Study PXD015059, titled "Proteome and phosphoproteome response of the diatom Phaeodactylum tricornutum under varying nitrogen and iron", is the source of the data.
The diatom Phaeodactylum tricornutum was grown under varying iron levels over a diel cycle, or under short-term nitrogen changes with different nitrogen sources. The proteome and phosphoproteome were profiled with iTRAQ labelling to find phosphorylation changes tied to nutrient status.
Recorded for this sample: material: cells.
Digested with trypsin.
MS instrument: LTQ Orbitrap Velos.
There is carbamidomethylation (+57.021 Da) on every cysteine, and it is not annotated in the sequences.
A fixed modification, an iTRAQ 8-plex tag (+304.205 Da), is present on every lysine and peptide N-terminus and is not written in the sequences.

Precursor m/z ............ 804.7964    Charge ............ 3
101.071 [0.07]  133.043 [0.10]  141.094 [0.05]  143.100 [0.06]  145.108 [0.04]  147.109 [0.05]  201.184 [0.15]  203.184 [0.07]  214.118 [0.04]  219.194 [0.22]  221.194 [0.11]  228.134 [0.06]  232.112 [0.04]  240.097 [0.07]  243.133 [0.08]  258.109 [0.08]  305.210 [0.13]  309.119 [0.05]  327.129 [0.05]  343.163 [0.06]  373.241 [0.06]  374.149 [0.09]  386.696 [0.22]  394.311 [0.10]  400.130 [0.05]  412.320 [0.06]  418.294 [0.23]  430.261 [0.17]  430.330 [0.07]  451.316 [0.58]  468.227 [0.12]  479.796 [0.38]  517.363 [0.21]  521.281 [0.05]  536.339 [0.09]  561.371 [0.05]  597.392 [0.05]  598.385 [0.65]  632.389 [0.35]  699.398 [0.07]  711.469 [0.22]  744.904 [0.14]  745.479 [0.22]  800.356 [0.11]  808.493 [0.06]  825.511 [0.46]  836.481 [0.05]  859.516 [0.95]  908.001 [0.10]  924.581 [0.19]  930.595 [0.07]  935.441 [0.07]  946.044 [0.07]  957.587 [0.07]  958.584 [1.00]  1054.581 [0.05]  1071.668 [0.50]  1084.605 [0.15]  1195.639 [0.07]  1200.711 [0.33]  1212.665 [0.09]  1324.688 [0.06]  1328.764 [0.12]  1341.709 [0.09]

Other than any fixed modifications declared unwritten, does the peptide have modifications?
None to report.

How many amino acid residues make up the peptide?
The peptide is 15 residues long.

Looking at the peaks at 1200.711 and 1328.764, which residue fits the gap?
Peak-to-peak difference 128.053; matches glutamine (Q), residue mass 128.059.

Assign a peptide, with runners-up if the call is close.
LVDLNVIEQCVNLFK
Confidence: 99%

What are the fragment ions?
101.071 is imm(Q) | 133.043 is imm(C(cam)) | 214.118 is internal NV | 228.134 is internal LN | 240.097 is internal EQ-H2O | 243.133 is internal IE | 258.109 is internal EQ | 305.210 is whole tag | 343.163 is internal DLN | 374.149 is internal CVN | 418.294 is b1 | 451.316 is y1 | 517.363 is b2 | 598.385 is y2 | 632.389 is b3 | 711.469 is y3 | 745.479 is b4 | 825.511 is y4 | 859.516 is b5 | 924.581 is y5 | 930.595 is a6 | 958.584 is b6 | 1071.668 is b7 | 1084.605 is y6 | 1195.639 is y7-NH3 | 1200.711 is b8 | 1212.665 is y7 | 1324.688 is y8-NH3 | 1328.764 is b9 | 1341.709 is y8

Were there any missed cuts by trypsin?
The peptide contains none.

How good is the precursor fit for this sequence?
-1.4 ppm, based on a calculated m/z of 804.7975.

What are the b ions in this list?
b1, b2, b3, b4, b5, b6, b7, b8 and b9.

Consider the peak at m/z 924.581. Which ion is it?
The signal at m/z 924.581 corresponds to y5, namely the last 5 residues (VNLFK), charge 1+.